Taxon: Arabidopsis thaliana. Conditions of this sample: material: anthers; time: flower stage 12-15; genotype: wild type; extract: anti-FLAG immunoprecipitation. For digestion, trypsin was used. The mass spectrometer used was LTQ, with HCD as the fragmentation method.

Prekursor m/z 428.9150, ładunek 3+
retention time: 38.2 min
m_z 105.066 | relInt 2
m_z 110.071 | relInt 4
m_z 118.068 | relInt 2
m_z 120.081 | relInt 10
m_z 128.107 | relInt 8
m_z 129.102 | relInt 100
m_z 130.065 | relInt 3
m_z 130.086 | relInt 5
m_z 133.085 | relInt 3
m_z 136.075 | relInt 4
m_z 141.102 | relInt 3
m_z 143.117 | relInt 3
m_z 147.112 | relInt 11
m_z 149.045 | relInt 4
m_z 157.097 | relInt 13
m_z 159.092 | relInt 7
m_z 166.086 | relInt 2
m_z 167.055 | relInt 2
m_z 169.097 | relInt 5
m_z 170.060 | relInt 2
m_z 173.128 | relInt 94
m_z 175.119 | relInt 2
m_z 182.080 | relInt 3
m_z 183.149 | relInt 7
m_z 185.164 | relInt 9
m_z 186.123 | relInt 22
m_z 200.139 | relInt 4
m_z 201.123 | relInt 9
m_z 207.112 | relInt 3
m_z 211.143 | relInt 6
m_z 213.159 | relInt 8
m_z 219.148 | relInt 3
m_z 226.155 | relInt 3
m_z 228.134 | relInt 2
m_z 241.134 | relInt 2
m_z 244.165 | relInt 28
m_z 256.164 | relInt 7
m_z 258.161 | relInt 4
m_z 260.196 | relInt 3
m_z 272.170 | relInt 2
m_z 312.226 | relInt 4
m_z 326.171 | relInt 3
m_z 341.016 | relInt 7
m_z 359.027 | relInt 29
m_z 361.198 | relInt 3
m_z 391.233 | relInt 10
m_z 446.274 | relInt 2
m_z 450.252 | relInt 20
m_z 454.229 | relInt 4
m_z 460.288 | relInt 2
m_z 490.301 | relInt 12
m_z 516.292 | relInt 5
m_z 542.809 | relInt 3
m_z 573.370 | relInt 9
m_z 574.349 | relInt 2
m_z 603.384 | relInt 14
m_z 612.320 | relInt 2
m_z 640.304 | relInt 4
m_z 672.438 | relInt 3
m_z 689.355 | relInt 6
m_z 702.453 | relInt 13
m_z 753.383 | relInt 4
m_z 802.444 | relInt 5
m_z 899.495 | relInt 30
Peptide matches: {"SIGKPLDQWLK": 0.99}
PTMs: none | Calculated mass: 1283.7238 Da | Share of listed intensity explained: 50% | Bonds covered: 7 of 10 | Species: Arabidopsis thaliana | Observed mass: 1283.723 Da | Peptide ends: one end was not made by the enzyme | Order not fixed by the main ion series: S1-I2, G3-K4, D7-Q8
Ion assignments: y1-H2O (129.10) | y1-NH3 (130.09) | y1 (147.11) | immonium W (159.09) | a2 (173.13) | b2 (201.12) | y2 (260.20) | internal-PLD (326.17) | y3 (446.27) | y7++ (450.25) | internal-PLDQ (454.23) | y9++ (542.81) | internal-PLDQW (640.30) | y5 (689.36) | y6 (802.44) | y7 (899.50)